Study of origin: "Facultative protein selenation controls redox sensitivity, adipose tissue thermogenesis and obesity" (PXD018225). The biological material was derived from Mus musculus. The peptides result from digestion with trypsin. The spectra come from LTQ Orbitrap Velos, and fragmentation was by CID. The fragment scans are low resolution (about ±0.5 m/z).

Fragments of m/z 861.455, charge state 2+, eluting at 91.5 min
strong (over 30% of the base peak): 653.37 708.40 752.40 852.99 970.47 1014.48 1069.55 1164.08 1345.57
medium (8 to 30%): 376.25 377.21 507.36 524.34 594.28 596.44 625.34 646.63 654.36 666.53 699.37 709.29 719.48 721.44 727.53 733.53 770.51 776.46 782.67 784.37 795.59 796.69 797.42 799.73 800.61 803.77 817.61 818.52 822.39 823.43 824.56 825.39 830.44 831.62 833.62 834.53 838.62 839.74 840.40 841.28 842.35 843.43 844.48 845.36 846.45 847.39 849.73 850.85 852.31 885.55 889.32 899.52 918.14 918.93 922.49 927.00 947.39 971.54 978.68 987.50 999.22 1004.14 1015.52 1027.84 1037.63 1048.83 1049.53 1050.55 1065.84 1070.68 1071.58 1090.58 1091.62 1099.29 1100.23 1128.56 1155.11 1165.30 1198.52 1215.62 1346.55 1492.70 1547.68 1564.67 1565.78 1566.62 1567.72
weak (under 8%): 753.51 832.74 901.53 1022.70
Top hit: [TMT6plex]-FFEVFDNSMK[TMT6plex] (secure)
Elemental formula: C75[13C]8H122N14[15N]2O21S
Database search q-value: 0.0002
Source protein: Transformation/transcription domain-associated protein (Trrap, Q80YV3)
Protein positions: 1157-1166
Protein's organism: Mus musculus
Measured neutral mass: 1720.895 Da
Order taken from the database: none
Peak assignments: y(1) at 376.25 | y(2) at 507.36 | y(3) at 594.28 | y(4) at 708.40 | y(5) at 823.43 | y(6) at 970.47 | y(7) at 1069.55 | y(9) at 1345.57 | b(1) at 377.21 | b(2) at 524.34 | b(3) at 653.37 | b(4) at 752.40 | b(5) at 899.52 | b(6) at 1014.48 | b(7) at 1128.56 | b(8) at 1215.62 | a(3) at 625.34 | y(8) or b(8)-NH3 at 1198.52 | b(3) isotope at 654.36 | y(4) isotope at 709.29 | b(4) isotope at 753.51 | y(5) isotope at 824.56 | y(6) isotope at 971.54 | b(6) isotope at 1015.52 | y(7) isotope at 1070.68